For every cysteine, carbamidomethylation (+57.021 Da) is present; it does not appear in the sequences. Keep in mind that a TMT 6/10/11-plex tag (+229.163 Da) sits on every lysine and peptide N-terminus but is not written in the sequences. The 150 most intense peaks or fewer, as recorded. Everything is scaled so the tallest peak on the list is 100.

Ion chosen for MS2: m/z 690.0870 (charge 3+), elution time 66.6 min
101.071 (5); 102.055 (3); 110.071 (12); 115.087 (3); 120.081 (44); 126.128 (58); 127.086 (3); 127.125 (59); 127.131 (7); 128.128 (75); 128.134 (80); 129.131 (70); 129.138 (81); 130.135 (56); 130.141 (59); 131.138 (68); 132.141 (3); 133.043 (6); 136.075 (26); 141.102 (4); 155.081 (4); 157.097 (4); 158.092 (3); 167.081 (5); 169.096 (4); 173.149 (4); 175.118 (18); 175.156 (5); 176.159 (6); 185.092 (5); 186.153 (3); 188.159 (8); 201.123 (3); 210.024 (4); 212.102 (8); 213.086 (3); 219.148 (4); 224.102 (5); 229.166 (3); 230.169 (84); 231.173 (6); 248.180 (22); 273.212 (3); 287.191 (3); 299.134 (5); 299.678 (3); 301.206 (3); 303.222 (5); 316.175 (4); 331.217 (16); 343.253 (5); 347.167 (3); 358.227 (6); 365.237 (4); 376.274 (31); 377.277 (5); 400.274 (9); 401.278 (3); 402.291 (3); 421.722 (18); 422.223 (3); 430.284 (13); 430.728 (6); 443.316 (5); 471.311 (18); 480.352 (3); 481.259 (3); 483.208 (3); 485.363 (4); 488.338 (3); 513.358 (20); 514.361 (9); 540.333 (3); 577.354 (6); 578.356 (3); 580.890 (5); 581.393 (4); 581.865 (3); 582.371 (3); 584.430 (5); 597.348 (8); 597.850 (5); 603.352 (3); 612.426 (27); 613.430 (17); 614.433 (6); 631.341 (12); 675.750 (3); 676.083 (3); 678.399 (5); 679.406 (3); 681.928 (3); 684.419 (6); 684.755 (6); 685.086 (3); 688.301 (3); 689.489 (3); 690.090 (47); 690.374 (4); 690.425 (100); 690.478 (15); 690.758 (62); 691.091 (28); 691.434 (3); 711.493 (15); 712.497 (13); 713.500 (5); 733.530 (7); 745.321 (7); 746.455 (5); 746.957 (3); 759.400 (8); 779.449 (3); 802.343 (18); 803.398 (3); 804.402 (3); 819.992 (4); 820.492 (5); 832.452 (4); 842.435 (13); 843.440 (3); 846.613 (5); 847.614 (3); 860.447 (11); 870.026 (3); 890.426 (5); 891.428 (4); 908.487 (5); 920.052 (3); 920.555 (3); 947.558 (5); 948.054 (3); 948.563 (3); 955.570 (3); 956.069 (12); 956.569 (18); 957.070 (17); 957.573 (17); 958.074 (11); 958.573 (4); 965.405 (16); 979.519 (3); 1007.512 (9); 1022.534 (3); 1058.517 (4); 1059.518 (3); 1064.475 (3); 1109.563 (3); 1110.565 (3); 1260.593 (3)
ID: TVFTTENSILKK (firm, 99%)
PTMs: only the fixed ones; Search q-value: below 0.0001; Source protein: CTP synthase 2 (Ctps2, P70303); Residues: 455-466; Protein's organism: Mus musculus; Residues whose order the peaks leave open: none
Peaks accounted for:
376.27  y1
733.53  y2
846.61  y3
480.35  y4++
580.89  y6++
746.46  y9++
819.99  y10++
331.22  b1
430.28  b2
577.35  b3
678.40  b4
779.45  b5
908.49  b6
1022.53  b7
1109.56  b8
303.22  a1
402.29  a2
684.42  precursor-NH3+++
690.09  precursor+++
584.43  internal ILK
102.06  imm(E)
120.08  imm(F)
230.17  whole tag
126.13  tag reporter
127.13  tag reporter
127.13  tag reporter
128.13  tag reporter
128.13  tag reporter
129.13  tag reporter
129.14  tag reporter
130.14  tag reporter
130.14  tag reporter
131.14  tag reporter
132.14  tag reporter iso1
231.17  whole tag iso1
377.28  y1 iso1
578.36  b3 iso1
581.39  y6++ iso1
679.41  b4 iso1
684.76  precursor-NH3+++ iso1
685.09  precursor-NH3+++ iso2
690.43  precursor+++ iso1
690.76  precursor+++ iso2
691.09  precursor+++ iso3
746.96  y9++ iso1
820.49  y10++ iso1
847.61  y3 iso1
1110.57  b8 iso1

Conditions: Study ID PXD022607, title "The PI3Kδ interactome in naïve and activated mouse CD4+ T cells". Species sampled: Mus musculus. The sample: material: CD4+ T cell blasts; extract: streptavidin affinity purification; mixed: p110δ-AviTag vs control pull-down, unstimulated vs TCR-stimulated. Protein cleavage by trypsin. Recorded with HCD fragmentation (instrument: Q Exactive Plus).